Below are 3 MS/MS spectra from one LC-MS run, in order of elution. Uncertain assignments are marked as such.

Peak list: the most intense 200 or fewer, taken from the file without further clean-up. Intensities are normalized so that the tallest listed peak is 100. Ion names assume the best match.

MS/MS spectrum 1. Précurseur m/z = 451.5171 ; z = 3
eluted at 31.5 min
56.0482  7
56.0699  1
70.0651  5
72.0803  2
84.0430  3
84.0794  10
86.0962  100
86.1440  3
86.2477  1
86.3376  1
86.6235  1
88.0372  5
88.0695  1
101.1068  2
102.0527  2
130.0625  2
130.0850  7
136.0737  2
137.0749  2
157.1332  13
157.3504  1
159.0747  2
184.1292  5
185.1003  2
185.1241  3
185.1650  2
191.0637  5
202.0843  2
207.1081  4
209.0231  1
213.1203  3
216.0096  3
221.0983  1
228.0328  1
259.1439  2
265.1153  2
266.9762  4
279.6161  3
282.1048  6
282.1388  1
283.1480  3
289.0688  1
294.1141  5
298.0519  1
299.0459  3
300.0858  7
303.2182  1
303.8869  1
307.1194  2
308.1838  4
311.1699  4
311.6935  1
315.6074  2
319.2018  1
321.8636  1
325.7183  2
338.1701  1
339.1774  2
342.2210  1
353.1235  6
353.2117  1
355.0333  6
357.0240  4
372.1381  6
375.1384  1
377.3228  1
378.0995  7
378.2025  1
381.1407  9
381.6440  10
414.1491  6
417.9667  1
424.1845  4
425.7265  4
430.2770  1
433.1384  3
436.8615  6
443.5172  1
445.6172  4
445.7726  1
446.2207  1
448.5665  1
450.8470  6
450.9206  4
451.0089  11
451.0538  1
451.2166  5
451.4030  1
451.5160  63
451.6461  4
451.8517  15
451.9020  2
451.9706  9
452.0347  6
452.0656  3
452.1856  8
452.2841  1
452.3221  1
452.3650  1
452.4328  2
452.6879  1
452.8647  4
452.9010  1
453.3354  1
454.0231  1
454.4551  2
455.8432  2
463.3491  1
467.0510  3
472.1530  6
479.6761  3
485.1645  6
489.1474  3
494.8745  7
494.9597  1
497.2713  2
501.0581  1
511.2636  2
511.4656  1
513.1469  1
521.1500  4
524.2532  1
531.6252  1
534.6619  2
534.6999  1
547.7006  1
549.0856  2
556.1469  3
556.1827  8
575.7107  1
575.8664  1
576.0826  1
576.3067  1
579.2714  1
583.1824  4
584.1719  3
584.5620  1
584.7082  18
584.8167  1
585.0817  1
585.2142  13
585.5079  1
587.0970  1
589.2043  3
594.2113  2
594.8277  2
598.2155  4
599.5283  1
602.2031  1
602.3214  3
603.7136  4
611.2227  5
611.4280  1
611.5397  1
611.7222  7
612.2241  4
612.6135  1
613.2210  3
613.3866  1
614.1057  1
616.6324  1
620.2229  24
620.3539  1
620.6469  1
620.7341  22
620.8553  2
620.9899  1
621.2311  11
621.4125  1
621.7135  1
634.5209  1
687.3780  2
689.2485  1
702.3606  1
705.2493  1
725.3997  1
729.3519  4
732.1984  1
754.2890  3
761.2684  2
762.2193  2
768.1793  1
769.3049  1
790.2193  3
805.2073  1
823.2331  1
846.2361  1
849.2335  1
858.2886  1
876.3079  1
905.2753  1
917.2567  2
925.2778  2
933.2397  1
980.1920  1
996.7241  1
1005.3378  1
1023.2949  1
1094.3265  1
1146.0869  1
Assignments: none made
Proposed peptide: no confident match

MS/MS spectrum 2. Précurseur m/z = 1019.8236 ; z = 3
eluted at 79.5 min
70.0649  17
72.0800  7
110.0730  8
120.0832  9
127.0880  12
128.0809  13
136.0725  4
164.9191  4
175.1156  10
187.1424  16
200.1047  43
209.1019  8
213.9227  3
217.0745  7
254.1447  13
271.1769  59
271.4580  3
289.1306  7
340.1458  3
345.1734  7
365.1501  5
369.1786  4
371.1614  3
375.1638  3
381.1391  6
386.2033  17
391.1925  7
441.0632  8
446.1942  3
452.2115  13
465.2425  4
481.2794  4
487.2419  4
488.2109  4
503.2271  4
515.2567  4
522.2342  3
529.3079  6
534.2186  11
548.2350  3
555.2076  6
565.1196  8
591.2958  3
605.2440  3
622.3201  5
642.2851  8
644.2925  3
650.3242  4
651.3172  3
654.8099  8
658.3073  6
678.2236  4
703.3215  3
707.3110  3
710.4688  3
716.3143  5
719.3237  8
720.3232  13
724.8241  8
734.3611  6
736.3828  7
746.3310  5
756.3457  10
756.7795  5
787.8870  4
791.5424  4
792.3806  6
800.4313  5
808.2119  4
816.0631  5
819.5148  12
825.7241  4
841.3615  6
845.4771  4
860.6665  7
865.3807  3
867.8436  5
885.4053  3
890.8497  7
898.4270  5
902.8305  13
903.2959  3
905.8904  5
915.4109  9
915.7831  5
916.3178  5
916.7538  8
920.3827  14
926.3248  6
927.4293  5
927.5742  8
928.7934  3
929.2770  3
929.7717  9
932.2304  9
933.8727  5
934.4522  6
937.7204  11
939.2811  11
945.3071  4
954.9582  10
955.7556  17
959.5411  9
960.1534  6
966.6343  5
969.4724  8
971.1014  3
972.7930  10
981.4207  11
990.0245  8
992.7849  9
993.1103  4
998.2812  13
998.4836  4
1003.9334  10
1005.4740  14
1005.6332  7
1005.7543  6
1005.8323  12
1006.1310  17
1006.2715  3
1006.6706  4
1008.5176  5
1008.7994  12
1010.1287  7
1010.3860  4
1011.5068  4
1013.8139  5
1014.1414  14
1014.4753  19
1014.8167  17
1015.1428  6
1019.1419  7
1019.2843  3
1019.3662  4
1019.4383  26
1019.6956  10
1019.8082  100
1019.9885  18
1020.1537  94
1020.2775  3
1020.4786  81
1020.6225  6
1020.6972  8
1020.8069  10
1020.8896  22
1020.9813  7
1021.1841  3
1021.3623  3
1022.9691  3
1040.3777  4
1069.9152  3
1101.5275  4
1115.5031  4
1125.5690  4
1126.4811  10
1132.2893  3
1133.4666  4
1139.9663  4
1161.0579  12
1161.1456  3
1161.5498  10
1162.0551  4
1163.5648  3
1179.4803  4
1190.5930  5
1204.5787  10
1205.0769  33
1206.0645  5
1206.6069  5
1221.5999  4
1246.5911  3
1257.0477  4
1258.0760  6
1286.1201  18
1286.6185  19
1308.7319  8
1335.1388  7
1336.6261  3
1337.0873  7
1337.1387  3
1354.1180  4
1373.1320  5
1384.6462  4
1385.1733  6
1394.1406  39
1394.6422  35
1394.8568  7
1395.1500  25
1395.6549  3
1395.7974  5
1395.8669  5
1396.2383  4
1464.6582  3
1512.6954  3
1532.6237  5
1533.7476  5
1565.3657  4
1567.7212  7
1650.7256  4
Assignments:
ion	m/z
y1	175.12
y3	391.19
y7	792.38
y10	1125.57
y15++	756.35
y17++	898.43
y18++	954.96
y22++	1161.06
y23++	1204.58
y24++	1286.12
y25++	1336.63
y26++	1394.14
b2	271.18
b3	386.20
b4	487.24
b5	650.32
b6++	369.18
y11-H2O	1221.60
b2-NH3	254.14
b2-H2O++	127.09
b6-H2O	719.32
b6-NH3	720.32
a5	622.32
precursor-H2O+++	1013.81
precursor-NH3+++	1014.14
imm(P)	70.06
imm(V)	72.08
imm(H)	110.07
imm(F)	120.08
imm(Y)	136.07
precursor-NH3+++ isotope	1014.48
precursor-NH3+++ 2nd isotope	1014.82
precursor-NH3+++ 3rd isotope	1015.14
y22++ isotope	1161.55
y22++ 2nd isotope	1162.06
y24++ isotope	1286.62
y25++ isotope	1337.14
y26++ isotope	1394.64
y26++ 2nd isotope	1395.15
y26++ 3rd isotope	1395.65
Proposed peptide: VK[Carbamyl]DTYSPESVLFHAGSGNYGINSTVESR
Probability correct: 35%
Alternatives: n/a

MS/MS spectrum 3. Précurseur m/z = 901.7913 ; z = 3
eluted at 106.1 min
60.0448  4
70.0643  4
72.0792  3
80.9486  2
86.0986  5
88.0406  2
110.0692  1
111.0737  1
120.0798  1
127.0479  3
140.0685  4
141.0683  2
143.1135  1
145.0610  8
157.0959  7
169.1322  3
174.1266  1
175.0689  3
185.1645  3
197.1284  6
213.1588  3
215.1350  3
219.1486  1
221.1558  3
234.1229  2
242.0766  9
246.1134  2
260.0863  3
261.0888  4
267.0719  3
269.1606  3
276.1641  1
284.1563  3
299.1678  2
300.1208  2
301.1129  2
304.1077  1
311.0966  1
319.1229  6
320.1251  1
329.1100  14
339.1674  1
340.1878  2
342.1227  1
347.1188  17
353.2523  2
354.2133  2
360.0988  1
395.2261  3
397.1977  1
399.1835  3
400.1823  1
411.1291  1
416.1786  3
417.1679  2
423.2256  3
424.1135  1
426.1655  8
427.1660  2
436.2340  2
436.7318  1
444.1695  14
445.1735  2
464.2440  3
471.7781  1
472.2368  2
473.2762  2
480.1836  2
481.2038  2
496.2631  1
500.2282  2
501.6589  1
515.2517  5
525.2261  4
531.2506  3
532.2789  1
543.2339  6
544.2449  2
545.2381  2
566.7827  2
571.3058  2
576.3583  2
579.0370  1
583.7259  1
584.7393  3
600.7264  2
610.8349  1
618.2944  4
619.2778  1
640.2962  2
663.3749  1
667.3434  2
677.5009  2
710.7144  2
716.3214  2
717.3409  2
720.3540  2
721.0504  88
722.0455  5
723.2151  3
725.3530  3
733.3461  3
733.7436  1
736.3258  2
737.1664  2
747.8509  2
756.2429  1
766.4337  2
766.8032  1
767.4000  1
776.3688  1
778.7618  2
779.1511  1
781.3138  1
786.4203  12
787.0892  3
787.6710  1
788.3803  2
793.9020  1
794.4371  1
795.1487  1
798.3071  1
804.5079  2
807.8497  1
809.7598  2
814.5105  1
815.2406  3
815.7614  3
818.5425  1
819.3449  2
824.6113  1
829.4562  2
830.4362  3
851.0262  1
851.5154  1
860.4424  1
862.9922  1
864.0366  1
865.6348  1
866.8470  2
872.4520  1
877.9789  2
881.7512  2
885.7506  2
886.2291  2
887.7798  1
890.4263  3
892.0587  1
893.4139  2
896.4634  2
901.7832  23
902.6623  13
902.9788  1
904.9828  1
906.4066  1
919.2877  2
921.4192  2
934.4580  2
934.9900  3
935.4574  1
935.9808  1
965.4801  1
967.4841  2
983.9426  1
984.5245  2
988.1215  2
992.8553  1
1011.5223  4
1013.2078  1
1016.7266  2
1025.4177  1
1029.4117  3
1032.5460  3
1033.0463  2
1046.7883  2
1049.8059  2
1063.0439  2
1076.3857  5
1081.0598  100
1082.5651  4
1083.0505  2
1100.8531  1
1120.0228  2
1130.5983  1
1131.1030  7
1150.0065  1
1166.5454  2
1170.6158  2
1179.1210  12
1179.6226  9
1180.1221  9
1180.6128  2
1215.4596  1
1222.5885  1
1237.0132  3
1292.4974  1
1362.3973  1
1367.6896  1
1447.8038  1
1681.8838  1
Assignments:
ion	m/z
y5	531.25
y6	618.29
y7	717.34
y8	830.44
y9	967.48
y13	1367.69
y18++	934.46
y20++	1032.55
y21++	1081.06
y22++	1130.60
y23++	1179.12
y23+++	786.42
b1	145.06
b2	260.09
b3	347.12
b4	444.17
b5	543.23
b6	640.30
y4-NH3	417.17
y23-NH3++	1170.62
b2-H2O	242.08
b3-H2O	329.11
b4-H2O	426.17
b5-H2O	525.23
a3	319.12
a4	416.18
precursor+++	901.78
int PV-CO	169.13
int LV-CO	185.16
int PV	197.13
int LV	213.16
int DSP	300.12
int PPVT	395.23
int DSPV	399.18
imm(S)	60.04
imm(P)	70.06
imm(V)	72.08
imm(L/I)	86.10
imm(H)	110.07
a3 isotope	320.13
b4-H2O isotope	427.17
b4 isotope	445.17
y20++ isotope	1033.05
y23++ isotope	1179.62
y23++ 2nd isotope	1180.12
Proposed peptide: [Carbamyl]-TDSPVPPVTSAQLESLAHLVSPDGSR
Probability correct: 40%
Alternatives: n/a

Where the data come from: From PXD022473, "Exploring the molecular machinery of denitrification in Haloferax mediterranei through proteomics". organism=Haloferax mediterranei ATCC 33500. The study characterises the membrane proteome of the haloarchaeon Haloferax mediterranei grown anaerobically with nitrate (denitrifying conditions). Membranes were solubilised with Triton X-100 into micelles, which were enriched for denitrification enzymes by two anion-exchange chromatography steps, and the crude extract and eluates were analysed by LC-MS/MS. Conditions of this sample: strain: R-4 (ATCC 33500); material: membrane fraction (detergent micelles); genotype: wild type; treatment: anaerobic with 50 mM nitrate (denitrifying); time: 6 days anaerobic incubation; medium: 20% salt water with 0.5% yeast extract; extract: Triton X-100 solubilised membrane proteins; method: reversed-phase peptide LC, positive ESI QTOF, Auto MS/MS. Proteolysis: trypsin. Precursors were fragmented using CID.